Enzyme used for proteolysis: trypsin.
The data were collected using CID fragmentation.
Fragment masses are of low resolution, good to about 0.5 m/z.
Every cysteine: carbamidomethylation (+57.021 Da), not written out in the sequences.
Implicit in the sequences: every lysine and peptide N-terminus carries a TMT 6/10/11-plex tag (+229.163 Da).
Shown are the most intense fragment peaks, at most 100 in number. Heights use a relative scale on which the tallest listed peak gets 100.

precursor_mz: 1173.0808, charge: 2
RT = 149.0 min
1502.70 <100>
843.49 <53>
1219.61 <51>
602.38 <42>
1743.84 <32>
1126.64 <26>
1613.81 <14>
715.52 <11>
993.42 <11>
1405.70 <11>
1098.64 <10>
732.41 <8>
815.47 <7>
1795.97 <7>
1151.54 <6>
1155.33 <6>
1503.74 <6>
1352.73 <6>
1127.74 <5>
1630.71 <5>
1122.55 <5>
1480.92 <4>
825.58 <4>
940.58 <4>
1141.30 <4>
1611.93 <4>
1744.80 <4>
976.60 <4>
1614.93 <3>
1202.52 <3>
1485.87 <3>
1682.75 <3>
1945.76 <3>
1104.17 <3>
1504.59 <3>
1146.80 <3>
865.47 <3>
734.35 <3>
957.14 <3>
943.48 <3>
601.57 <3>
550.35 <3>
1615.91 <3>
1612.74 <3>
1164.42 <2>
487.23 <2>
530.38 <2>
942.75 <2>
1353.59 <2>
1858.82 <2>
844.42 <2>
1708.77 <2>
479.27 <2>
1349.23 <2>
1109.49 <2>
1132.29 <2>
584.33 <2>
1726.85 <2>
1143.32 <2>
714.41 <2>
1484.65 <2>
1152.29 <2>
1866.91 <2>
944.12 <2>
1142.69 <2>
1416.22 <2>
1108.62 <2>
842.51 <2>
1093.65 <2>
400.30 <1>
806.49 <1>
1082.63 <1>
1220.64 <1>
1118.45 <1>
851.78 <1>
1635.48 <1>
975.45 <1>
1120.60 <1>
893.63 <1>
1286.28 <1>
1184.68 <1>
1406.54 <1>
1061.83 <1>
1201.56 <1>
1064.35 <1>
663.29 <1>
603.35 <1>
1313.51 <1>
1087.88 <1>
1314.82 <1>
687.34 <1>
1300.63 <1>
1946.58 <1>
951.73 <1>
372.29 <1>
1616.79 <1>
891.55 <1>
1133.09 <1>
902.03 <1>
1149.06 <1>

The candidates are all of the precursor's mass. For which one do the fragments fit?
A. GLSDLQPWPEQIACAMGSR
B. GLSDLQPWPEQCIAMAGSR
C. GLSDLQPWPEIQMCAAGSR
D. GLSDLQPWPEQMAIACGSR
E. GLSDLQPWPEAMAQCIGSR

(D)

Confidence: almost certain, 99%
Fragment annotation:
- y4, 479.27
- b3, 487.23
- y5, 550.35
- b4, 602.38
- b4 M+1, 603.35
- b5, 715.52
- y7, 734.35
- a6, 815.47
- b6-18, 825.58
- b6, 843.49
- b6 M+1, 844.42
- y8, 865.47
- b7, 940.58
- y9-17, 976.60
- y9, 993.42
- a8, 1098.64
- y10, 1122.55
- b8, 1126.64
- b8 M+1, 1127.74
- y11-17, 1202.52
- y11, 1219.61
- y11 M+1, 1220.64
- b10, 1352.73
- b10 M+1, 1353.59
- y12, 1405.70
- y12 M+1, 1406.54
- b11, 1480.92
- y13, 1502.70
- y13 M+1, 1503.74
- b12, 1611.93
- y14-17, 1613.81
- y14-17 M+1, 1614.93
- y14, 1630.71
- b13, 1682.75
- y15, 1743.84
- y15 M+1, 1744.80
- b14, 1795.97
- y16, 1858.82